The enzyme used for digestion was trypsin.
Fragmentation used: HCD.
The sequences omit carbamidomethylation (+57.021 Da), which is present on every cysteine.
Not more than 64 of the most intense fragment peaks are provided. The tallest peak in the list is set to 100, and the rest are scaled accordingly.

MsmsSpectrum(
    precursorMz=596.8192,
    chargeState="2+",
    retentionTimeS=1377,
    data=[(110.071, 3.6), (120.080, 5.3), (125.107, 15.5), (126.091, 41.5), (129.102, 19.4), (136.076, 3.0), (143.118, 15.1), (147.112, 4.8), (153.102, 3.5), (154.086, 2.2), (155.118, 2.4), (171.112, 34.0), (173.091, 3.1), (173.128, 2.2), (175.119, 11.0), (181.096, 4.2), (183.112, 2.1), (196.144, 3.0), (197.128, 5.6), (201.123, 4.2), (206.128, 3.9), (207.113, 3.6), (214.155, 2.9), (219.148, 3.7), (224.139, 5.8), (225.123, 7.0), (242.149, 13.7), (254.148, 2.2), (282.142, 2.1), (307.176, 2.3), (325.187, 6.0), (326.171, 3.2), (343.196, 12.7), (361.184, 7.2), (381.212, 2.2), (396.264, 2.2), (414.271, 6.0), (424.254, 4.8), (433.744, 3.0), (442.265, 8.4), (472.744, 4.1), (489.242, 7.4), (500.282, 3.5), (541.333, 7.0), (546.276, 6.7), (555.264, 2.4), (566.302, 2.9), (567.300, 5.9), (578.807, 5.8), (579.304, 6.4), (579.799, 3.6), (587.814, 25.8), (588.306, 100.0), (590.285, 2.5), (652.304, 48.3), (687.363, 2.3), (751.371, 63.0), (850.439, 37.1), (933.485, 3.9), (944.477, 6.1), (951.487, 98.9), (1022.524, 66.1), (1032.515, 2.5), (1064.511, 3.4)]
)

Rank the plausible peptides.
(+42.01)-KATVVYQGER
How sure: confident, 99%
Alternative assignments: -

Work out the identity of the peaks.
{"immonium Y": 136.076, "a1": 143.118, "b1": 171.112, "internal AT": 173.091, "internal TV-28": 173.128, "y1": 175.119, "internal TV-18": 183.112, "internal TV": 201.123, "a2": 214.155, "b2-18": 224.139, "b2-17": 225.123, "b2": 242.149, "b3-18": 325.187, "b3-17": 326.171, "b3": 343.196, "y3": 361.184, "a4": 414.271, "b4-18": 424.254, "b4": 442.265, "y4": 489.242, "b5": 541.333, "precursor-18^2": 587.814, "precursor-17^2": 588.306, "y5": 652.304, "b6-17": 687.363, "y6": 751.371, "y7": 850.439, "y8-18": 933.485, "y8": 951.487, "y9": 1022.524}

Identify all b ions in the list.
b1, b2, b3, b4 and b5.

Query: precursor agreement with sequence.
theoretical_mz=596.8197; error=-0.8 ppm.

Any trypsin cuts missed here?
Missed cleavages: 1; C-terminal to K1.

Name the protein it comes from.
Beta-2-glycoprotein 1 (APOH, P02749), residues 270 to 279.